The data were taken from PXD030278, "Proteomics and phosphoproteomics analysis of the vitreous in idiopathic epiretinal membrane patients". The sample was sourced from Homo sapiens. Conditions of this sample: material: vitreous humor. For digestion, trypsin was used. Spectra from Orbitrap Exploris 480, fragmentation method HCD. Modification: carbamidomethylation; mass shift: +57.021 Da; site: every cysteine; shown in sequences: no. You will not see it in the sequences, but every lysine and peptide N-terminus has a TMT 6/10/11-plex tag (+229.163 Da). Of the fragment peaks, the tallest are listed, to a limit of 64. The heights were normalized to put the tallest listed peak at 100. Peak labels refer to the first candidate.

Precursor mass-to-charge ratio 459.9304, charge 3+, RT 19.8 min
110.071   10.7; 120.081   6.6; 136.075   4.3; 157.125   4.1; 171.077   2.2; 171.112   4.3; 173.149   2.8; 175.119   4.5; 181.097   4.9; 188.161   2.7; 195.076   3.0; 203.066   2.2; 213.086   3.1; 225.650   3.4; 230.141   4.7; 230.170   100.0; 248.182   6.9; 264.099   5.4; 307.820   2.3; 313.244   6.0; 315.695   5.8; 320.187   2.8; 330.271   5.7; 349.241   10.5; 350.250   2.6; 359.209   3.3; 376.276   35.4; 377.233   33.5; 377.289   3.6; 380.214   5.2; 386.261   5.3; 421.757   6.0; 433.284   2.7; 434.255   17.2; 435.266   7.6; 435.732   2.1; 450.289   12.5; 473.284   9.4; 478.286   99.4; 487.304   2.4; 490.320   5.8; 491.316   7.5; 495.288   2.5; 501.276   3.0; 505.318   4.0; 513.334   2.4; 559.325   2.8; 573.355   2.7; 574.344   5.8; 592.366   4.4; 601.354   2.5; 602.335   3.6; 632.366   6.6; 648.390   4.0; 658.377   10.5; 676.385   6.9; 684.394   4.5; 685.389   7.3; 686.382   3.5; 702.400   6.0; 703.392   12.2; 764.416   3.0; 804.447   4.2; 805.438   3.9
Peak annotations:
120.081 → imm F
195.076 → int ET[-18.0106]-H2O
213.086 → int ET[-18.0106]
230.170 → tag ion
349.241 → a1+
376.276 → y1+
377.233 → b1+
450.289 → a2+
478.286 → b2+
490.320 → y2+
501.276 → y7++
573.355 → y3+
648.390 → a4+
658.377 → b4-H2O+
676.385 → b4+
684.394 → y4-H2O+
702.400 → y4+
Sequence: FTPTET[-18.0106]NK
Match confidence: 0.55
Not ruled out: FTPTE[-18.0106]TNK, 0.35
Same sequence; the site is what is uncertain.
Species: Homo sapiens; Neutral mass: 1376.769 Da